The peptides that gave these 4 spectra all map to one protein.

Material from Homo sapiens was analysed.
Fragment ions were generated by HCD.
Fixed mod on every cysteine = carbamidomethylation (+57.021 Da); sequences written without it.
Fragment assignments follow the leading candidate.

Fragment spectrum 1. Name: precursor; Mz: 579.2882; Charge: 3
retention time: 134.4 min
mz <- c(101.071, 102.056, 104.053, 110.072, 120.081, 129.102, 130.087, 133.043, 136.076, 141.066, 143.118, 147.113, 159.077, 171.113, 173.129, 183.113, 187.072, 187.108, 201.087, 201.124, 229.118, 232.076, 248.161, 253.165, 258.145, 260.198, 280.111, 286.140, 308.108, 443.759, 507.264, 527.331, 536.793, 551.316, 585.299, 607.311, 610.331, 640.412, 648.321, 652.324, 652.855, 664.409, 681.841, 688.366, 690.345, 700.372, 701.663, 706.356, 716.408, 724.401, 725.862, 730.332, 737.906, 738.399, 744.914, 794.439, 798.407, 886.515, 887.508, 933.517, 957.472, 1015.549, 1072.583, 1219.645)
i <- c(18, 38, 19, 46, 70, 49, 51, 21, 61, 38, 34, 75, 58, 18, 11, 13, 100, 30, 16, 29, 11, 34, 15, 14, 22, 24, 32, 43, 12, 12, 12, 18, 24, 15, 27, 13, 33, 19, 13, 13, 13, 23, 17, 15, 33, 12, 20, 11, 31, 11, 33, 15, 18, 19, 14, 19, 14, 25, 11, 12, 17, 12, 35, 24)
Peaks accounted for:
147.113  y1 +K
260.198  y2 +L
716.408  y6
886.515  y8 +GI
443.759  y8^2
1015.549  y9 +E
1072.583  y10 +G
536.793  y10^2
1219.645  y11 +F
610.331  y11^2
690.345  y12^2 +C
725.862  y13^2 +A
187.072  b2 +GE
286.140  b3 +V
129.102  y1-18
130.087  y1-17
159.077  a2
258.145  a3
143.118  internal-VA-28
171.113  internal-VA
201.124  internal-EV-28
229.118  internal-EV
232.076  internal-AC
280.111  internal-CF-28
308.108  internal-CF
102.056  Imm-E
110.072  Imm-H
120.081  Imm-F
133.043  Imm-C(cam)
Call: GEVACFGEGIHTAFLK
Certainty: 0.99
Next best: none in contention

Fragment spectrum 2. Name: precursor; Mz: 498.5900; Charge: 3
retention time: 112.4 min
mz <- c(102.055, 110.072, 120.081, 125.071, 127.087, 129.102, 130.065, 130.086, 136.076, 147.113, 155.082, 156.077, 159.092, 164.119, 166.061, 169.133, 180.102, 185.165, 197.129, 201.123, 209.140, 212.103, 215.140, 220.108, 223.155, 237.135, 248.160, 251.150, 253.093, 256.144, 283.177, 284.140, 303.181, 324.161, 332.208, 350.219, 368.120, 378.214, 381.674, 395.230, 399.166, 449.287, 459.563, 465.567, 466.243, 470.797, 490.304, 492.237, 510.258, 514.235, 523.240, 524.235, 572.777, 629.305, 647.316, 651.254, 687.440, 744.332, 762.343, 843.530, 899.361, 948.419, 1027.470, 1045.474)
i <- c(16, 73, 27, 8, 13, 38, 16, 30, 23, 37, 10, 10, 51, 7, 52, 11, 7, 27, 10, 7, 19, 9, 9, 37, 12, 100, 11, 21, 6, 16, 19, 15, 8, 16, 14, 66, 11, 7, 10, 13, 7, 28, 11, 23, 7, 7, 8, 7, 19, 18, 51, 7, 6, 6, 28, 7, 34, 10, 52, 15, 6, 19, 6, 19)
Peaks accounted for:
147.113  y1 +K
248.160  y2 +T
395.230  y3 +F
510.258  y4 +D
647.316  y5 +H
324.161  y5^2
762.343  y6 +N(deam)
381.674  y6^2
948.419  y7 +W
1045.474  y8 +P
523.240  y8^2
572.777  y9^2 +V
465.567  y11^3 +HL
237.135  b2 +VH
350.219  b3 +L
449.287  b4 +V
129.102  y1-18
130.086  y1-17
744.332  y6-18
1027.470  y8-18
514.235  y8-18^2
332.208  b3-18
209.140  a2
169.133  internal-VP-28
197.129  internal-VP
223.155  internal-HL-28
251.150  internal-HL
253.093  internal-N(deam)H
256.144  internal-PW-28
284.140  internal-PW
368.120  internal-N(deam)HD
399.166  internal-PWN(deam)
651.254  internal-PWN(deam)HD
110.072  Imm-H
120.081  Imm-F
159.092  Imm-W
Call: VHLVPWN(deam)HDFTK
Certainty: 0.99
Next best: none in contention

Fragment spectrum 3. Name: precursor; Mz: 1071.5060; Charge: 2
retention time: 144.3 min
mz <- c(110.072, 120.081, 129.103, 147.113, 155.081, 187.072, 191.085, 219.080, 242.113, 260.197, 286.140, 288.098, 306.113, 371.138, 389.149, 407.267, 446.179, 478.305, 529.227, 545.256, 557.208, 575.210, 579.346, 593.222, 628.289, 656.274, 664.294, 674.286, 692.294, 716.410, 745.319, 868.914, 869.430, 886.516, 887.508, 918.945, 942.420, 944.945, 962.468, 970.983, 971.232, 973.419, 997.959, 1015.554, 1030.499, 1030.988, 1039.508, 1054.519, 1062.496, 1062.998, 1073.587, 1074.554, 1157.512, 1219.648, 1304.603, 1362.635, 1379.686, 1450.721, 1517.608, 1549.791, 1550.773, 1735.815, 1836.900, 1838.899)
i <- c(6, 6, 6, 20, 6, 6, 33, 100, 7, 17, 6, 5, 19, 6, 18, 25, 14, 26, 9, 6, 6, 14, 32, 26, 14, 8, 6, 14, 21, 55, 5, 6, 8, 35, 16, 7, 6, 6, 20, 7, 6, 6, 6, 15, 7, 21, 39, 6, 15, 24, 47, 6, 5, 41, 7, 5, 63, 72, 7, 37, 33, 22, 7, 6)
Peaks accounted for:
147.113  y1 +K
260.197  y2 +L
407.267  y3 +F
478.305  y4 +A
579.346  y5 +T
716.410  y6 +H
886.516  y8 +GI
1015.554  y9 +E
1219.648  y11 +FG
1379.686  y12 +C
1450.721  y13 +A
1549.791  y14 +V
1836.900  y17 +TGE
918.945  y17^2
962.468  y18^2 +S
219.080  b2 +M(ox)A
306.113  b3 +S
593.222  b6 +TGE
692.294  b7 +V
129.103  y1-18
155.081  b2-64
242.113  b3-64
288.098  b3-18
389.149  b4-18
529.227  b6-64
575.210  b6-18
674.286  b7-18
745.319  b8-18
191.085  a2
664.294  a7
1039.508  parent-64^2
1062.496  parent-18^2
1062.998  parent-17^2
187.072  internal-GE
286.140  internal-GEV
110.072  Imm-H
120.081  Imm-F
Call: M(ox)ASTGEVACFGEGIHTAFLK
Certainty: 0.99
Next best: none in contention

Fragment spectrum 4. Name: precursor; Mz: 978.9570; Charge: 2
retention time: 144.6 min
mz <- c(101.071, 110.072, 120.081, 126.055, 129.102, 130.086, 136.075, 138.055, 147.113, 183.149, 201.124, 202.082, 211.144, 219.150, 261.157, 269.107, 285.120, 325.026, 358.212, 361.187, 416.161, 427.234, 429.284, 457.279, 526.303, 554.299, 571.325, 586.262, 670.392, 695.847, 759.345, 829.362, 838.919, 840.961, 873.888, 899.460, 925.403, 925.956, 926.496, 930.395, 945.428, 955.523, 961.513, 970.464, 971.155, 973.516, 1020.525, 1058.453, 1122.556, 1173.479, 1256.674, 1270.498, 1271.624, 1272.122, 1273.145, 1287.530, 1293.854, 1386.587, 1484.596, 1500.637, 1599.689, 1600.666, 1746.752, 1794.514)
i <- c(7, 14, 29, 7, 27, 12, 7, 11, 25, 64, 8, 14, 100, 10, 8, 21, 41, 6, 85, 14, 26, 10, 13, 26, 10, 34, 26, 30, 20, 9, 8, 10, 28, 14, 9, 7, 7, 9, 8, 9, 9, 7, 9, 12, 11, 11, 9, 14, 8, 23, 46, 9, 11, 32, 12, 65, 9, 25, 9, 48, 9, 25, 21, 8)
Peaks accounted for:
285.120  y2 +HE
416.161  y3 +M
586.262  y5 +GI
829.362  y7 +NE
930.395  y8 +T
1058.453  y9 +Q
1173.479  y10 +D
1287.530  y11 +N
1386.587  y12 +V
1500.637  y13 +N
1599.689  y14 +V
1746.752  y15 +F
873.888  y15^2
211.144  b2 +PL
358.212  b3 +F
457.279  b4 +V
571.325  b5 +N
670.392  b6 +V
899.460  b8 +ND
1270.498  y11-17
554.299  b5-17
183.149  a2
429.284  a4
261.157  internal-LF
269.107  internal-MH
361.187  internal-FVN
101.071  Imm-Q
110.072  Imm-H
120.081  Imm-F
Call: PLFVNVNDQTNEGIMHE
Certainty: 0.99
Next best: none in contention

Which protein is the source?
Carbamoyl-phosphate synthase [ammonia], mitochondrial (CPS1, P31327).

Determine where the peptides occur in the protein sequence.
VHLVPWNHDFTK (242-253), PLFVNVNDQTNEGIMHE (351-367), MASTGEVACFGEGIHTAFLK (1329-1348), GEVACFGEGIHTAFLK (1333-1348).

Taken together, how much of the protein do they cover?
The peptides include 49 of the 1500 residues of the protein (3%).